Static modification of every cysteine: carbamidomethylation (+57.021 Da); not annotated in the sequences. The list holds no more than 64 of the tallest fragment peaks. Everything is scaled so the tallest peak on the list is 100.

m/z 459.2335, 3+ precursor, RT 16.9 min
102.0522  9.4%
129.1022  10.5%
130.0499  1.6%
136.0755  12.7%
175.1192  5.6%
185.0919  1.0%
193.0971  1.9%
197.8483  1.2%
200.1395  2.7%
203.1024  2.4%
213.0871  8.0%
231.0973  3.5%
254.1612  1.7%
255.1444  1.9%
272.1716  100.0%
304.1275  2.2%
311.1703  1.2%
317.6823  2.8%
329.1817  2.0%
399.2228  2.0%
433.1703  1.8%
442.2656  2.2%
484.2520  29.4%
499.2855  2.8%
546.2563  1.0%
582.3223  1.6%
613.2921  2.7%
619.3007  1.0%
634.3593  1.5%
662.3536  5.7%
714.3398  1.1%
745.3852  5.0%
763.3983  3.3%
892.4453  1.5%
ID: AKELGYTEPDPR (0.99)
Calculated monoisotopic mass: 1374.6779 Da; Error: +0.5 ppm; Share of listed intensity explained: 84%; Bond coverage: 9 of 11; Protein: Homoserine dehydrogenase (SMACR_06351, A0A8S8ZYU5); Organism: Sordaria macrospora; Order taken from the database: A1-K2, P9-D10
Assigned peaks:
imm. Y	136.0755
y1	175.1192
internal-PD-CO	185.0919
b2	200.1395
internal-TE-CO	203.1024
internal-PD	213.0871
internal-TE	231.0973
y2-H2O	254.1612
y2-NH3	255.1444
y2	272.1716
b3-H2O	311.1703
b3	329.1817
b4	442.2656
y4	484.2520
b5	499.2855
y5	613.2921
a6	634.3593
b6	662.3536
y6	714.3398
b7-H2O	745.3852
b7	763.3983
b8	892.4453

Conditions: Organism: Sordaria macrospora. Digested with trypsin.